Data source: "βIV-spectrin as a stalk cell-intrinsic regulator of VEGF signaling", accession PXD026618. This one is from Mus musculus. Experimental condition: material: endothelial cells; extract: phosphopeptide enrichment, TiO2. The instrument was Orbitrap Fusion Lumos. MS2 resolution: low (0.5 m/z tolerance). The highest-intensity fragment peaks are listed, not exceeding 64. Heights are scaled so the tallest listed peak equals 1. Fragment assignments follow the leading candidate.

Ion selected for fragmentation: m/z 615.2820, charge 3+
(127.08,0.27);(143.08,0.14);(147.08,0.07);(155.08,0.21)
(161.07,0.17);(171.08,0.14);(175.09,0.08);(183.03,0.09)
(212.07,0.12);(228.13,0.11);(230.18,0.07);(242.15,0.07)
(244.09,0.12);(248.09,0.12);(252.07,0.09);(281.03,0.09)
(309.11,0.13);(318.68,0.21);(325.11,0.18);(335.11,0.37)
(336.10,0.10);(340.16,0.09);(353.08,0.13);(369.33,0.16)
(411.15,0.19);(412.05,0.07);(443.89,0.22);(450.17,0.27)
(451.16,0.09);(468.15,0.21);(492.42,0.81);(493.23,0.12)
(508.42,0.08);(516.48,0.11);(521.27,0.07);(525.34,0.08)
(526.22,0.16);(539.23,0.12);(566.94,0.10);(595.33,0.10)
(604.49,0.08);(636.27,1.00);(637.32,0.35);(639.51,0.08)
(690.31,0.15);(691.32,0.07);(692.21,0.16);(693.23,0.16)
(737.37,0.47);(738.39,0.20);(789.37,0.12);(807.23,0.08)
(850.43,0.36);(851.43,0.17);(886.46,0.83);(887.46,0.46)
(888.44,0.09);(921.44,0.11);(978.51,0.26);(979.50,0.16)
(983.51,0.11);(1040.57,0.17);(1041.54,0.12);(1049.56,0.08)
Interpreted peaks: {"y_1 +R": 175.09, "y_3 +HV": 411.15, "y_4 +Q": 539.23, "y_5 +P": 636.27, "y_5^2": 318.68, "y_6 +T": 737.37, "y_6^2": 369.33, "y_7 +L": 850.43, "y_8 +A": 921.44, "y_9 +G": 978.51, "y_10 +A": 1049.56, "y_10^2": 525.34, "b_2 +(-nh3)-QA": 183.03, "y_4-H2O": 521.27, "y_11-H2O^2": 566.94, "b_3-H3PO4": 252.07, "b_4-H3PO4": 353.08, "b_5-H3PO4": 468.15, "a_2": 155.08, "y_12^2 or b_14-H3PO4^2": 604.49, "y_3 13C": 412.05, "y_5 13C": 637.32, "y_6 13C": 738.39, "y_7 13C": 851.43, "y_9 13C": 979.50}
Rank 1: (-nh3)-QAS(ph)TDAGTAGALTPQHVR (65%); else (-nh3)-QAST(ph)DAGTAGALTPQHVR (20%); else (-nh3)-QASTDAGT(ph)AGALTPQHVR (10%)
Precursor neutral mass: 1842.824 Da